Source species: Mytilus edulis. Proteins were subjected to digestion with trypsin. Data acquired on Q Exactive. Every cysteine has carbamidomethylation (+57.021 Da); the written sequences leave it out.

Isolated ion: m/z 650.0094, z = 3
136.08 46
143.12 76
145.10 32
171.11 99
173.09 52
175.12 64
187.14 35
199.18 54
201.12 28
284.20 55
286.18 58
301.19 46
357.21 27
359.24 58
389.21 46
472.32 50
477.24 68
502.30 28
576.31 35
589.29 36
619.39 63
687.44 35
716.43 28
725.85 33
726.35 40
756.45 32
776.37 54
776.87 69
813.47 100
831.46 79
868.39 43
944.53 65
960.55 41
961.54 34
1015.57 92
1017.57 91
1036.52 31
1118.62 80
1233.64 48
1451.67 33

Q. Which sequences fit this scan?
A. AVLITGCDTGFGHFIAIR
Est. probability: 99%

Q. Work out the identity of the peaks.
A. y1 at 175.12, y3 at 359.24, y4 at 472.32, y5 at 619.39, y6 at 756.45, y7 at 813.47, y8 at 960.55, y9 at 1017.57, y10 at 1118.62, y11 at 1233.64, y13(2+) at 725.85, y14(2+) at 776.37, b2 at 171.11, b3 at 284.20, a2 at 143.12, y13(2+) M+1 at 726.35, y14(2+) M+1 at 776.87

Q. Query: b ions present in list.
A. b2 and b3.

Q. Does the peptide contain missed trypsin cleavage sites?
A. None present.

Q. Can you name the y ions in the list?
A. y1, y3, y4, y5, y6, y7, y8, y9, y10, y11, y13 and y14.

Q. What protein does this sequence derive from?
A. E1.1.1.30 (MEDL_68678, A0A8S3VJH1), residues 60 to 77.